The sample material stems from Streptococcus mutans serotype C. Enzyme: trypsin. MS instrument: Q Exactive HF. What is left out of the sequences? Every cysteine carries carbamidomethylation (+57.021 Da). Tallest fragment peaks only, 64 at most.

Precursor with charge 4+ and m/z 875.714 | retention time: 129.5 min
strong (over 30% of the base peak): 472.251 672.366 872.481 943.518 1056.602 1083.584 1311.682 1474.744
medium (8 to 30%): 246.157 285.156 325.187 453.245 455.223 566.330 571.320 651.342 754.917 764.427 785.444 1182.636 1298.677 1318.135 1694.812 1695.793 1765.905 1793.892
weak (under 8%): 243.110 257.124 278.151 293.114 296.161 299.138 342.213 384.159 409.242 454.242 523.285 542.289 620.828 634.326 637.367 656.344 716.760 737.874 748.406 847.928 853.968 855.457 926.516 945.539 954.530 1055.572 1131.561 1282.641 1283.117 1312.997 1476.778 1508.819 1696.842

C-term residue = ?
It is arginine (R).

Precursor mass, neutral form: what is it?
It is 3498.827 Da, since (m/z − 1.00728) × 4 gives that value.

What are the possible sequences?
#1 ANASLLDRIEVEYYGVPTPLNQLASITVPEAR	0.99

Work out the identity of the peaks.
246.157 is y2 | 257.124 is b3 | 325.187 is int PLN | 409.242 is int PTPL | 453.245 is int PLNQ | 454.242 is y4-H2O | 455.223 is y4-NH3 | 472.251 is y4 | 523.285 is int PTPLN | 542.289 is b10++ | 566.330 is int PLNQL | 571.320 is y5 | 637.367 is int PLNQLA | 651.342 is int PTPLNQ | 656.344 is b12++ | 672.366 is y6 | 737.874 is b13++ | 754.917 is y14++ | 785.444 is y7 | 847.928 is b15++ | 853.968 is y16++ | 855.457 is y8-NH3 | 872.481 is y8 | 943.518 is y9 | 954.530 is b9 | 1055.572 is a10 | 1056.602 is y10 | 1083.584 is b10 | 1182.636 is b11 | 1298.677 is y12 | 1311.682 is b12 | 1474.744 is b13 | 1508.819 is y14 | 1694.812 is b15 | 1765.905 is a16 | 1793.892 is b16

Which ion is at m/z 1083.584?
The identity of the m/z 1083.584 peak is b10: the first 10 residues (ANASLLDRIE), charge 1+.

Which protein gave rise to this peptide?
Ribosome-recycling factor (frr, Q8DSY2), residues 32 to 63.

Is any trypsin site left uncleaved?
Cleavage was missed after R8, for a total of 1.

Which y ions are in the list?
y2, y4, y5, y6, y7, y8, y9, y10, y12, y14 and y16.